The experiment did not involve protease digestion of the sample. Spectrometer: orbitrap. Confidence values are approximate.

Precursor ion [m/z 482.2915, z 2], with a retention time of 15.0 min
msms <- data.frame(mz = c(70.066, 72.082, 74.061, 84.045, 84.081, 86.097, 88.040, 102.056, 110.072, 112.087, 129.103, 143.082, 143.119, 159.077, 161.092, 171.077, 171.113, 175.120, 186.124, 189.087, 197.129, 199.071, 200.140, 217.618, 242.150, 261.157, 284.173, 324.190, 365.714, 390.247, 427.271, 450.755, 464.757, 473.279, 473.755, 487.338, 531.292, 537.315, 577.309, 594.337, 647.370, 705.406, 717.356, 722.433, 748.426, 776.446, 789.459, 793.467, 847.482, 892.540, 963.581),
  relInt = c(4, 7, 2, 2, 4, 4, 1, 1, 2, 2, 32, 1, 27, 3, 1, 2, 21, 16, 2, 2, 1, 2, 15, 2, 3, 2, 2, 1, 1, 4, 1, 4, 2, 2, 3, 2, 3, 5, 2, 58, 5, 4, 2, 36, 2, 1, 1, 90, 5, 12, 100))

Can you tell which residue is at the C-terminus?
Arginine [R].

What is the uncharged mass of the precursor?
The m/z less the proton mass (1.00728), all multiplied by 2, is 962.568 Da.

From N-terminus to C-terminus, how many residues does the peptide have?
It contains 9 residues.

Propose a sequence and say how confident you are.
#1 AVAKGFSKR (confidence 99%)

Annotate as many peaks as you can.
175.120 = y1 +R, 390.247 = y3 +SK, 537.315 = y4 +F, 594.337 = y5 +G, 722.433 = y6 +K, 793.467 = y7 +A, 892.540 = y8 +V, 171.113 = b2 +AV, 242.150 = b3 +A, 427.271 = b5 +KG, 789.459 = b8 +FSK, 577.309 = y5-NH3, 705.406 = y6-NH3, 776.446 = y7-NH3, 143.119 = a2, 963.581 = precursor, 186.124 = int KG, 200.140 = int AK, 72.082 = Imm-V, 84.081 = Imm-K-NH3, 112.087 = Imm-R-NH3

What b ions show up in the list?
b2, b3, b5 and b8.

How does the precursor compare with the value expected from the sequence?
m/z (calc) = 482.2904; error = +2.4 ppm.